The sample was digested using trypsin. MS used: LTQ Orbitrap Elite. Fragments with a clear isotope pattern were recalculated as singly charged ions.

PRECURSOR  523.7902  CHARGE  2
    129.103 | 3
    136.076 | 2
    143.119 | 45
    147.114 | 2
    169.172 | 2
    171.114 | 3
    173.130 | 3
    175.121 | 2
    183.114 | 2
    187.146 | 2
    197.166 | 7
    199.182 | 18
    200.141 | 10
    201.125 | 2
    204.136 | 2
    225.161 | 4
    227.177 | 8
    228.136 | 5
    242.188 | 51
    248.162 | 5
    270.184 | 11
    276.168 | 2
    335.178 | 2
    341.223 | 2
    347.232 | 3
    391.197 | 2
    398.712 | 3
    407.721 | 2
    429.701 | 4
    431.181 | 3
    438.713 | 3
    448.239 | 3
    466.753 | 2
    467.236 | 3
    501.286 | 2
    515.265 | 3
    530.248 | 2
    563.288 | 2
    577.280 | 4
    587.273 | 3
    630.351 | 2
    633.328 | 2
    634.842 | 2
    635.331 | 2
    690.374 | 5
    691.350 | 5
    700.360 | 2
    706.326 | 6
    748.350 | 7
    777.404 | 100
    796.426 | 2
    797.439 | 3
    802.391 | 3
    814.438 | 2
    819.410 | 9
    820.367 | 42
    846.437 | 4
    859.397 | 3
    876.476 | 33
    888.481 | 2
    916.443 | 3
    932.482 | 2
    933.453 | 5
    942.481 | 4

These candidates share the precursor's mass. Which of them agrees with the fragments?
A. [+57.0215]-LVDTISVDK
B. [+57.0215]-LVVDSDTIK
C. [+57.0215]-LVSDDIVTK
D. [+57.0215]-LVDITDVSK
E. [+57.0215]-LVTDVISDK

Option C. Tally of matched b and y ions: 6 for A, 5 for B, 10 for C, 6 for D and 5 for E.

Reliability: 90%
Peak labels: 129.10 = y1-18; 143.12 = a1; 147.11 = y1; 171.11 = b1; 173.13 = internal-VT-28; 183.11 = internal-VT-18; 201.13 = internal-VT; 242.19 = a2; 248.16 = y2; 270.18 = b2; 347.23 = y3; 431.18 = internal-SDDI; 587.27 = b5; 690.37 = y6; 700.36 = b6; 777.40 = y7; 876.48 = y8